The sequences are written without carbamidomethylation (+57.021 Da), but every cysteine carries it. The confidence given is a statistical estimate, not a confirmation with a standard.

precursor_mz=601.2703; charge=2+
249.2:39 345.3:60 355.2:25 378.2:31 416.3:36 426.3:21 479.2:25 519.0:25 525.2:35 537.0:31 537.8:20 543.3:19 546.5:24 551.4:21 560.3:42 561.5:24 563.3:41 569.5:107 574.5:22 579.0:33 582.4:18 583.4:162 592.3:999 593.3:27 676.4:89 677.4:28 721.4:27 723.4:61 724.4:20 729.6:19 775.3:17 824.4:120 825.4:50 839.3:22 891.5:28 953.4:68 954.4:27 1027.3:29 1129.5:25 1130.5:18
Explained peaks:
345.3: y3
416.3: y4
563.3: y5
723.4: y6
824.4: y7
953.4: y8
249.2: b2
378.2: b3
479.2: b4
1027.3: b9
839.3: b7-18
592.3: parent-18(2+)
724.4: y6 isotope
825.4: y7 isotope
954.4: y8 isotope
Interpretation: M(ox)TETCFAGIR
How sure: 0.99
Mods: oxidation on M1 | Calculated mass: 1200.5267 Da | Precursor error: -0.6 ppm | Explained intensity: 64%

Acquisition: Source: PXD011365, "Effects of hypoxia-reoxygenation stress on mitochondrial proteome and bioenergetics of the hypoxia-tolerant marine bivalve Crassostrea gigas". The biological material was derived from Magallana gigas. Conditions of this sample: material: gill mitochondria; extract: phosphoprotein-enriched mitochondrial proteins. Digested with trypsin. The peptide ions were fragmented by CID. Fragment masses are of low resolution, good to about 0.5 m/z.